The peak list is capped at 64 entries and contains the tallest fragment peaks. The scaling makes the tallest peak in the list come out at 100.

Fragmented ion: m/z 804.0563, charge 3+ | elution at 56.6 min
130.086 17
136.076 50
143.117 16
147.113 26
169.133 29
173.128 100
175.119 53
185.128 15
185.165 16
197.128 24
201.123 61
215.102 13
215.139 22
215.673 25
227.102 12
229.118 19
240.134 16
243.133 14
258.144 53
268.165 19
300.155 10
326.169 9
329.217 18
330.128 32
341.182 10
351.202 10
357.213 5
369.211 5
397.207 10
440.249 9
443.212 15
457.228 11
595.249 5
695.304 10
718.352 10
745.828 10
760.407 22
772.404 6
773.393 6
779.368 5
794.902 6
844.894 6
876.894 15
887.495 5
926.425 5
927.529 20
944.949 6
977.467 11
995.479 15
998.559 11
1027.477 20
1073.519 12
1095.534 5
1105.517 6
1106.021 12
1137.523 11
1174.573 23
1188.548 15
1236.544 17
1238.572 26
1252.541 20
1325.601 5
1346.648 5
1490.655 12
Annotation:
175.119	y1 +R
595.249	y5
779.368	y7 +AL
1137.523	y10 +QTE
1252.541	y11 +D
695.304	y12++ +H
1490.655	y13 +T
745.828	y13++
876.894	y15++ +YV
926.425	y16++ +V
1027.477	y18++ +TT
1105.517	y20++ +GV
201.123	b2 +SL
258.144	b3 +G
357.213	b4 +V
1073.519	y10-CH4SO
1188.548	y11-CH4SO
1325.601	y12-CH4SO
844.894	y15-CH4SO++
995.479	y18-CH4SO++
240.134	b3-H2O
440.249	b5-H2O
173.128	a2
329.217	a4
185.128	internal AL
197.128	internal LT-H2O
215.139	internal LT
136.076	immonium Y
1106.021	y20++ isotope
Peptide: SLGVTTVYVTHDQTEALTM[Oxidation]GDR
Probability correct: 0.99
PTMs: oxidation on M19
Formula: C101H164N28O38S
Precursor mass error: -0.5 ppm
Intensity explained: 55%
Bonds covered: 12 of 21
Neutral mass: 2409.147 Da

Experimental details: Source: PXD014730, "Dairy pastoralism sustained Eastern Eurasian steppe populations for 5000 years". Recorded for this sample: organism: Homo sapiens (ancient); material: dental calculus; extract: demineralized, SP3 protein extraction. Proteins were subjected to digestion with trypsin. The peptides were measured on Q Exactive.